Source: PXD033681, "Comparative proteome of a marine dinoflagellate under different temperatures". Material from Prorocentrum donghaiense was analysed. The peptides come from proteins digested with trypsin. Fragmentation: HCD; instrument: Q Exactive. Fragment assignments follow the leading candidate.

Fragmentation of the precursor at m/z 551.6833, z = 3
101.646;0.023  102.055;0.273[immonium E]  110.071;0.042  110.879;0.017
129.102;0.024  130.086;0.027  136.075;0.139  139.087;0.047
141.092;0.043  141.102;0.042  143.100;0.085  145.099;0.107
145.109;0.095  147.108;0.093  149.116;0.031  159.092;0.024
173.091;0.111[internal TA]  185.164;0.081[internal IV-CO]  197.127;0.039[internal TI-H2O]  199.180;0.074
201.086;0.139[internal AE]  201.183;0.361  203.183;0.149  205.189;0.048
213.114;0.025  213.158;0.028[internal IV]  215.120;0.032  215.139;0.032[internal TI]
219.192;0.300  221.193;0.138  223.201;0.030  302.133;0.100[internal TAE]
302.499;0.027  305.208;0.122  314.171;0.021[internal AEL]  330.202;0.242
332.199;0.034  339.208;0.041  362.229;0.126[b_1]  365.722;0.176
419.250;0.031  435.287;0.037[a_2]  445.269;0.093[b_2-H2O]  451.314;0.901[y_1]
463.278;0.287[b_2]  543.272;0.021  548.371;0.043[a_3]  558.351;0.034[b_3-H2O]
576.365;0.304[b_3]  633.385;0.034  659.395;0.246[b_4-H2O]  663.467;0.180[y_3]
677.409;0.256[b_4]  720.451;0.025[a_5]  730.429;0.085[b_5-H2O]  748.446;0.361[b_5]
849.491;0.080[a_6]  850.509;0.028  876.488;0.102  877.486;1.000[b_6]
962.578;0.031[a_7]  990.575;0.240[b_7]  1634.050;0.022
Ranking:
- (itraq8)-GTITAELIVK(itraq8) (prob. 0.99)
Mods: an iTRAQ 8-plex tag on the N-terminus and an iTRAQ 8-plex tag on K10
Calculated mass: 1652.0334 Da
Share of listed intensity explained: 64%
Cleavages seen: 8 of 9
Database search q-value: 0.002
Residues whose order the peaks leave open: I8-V9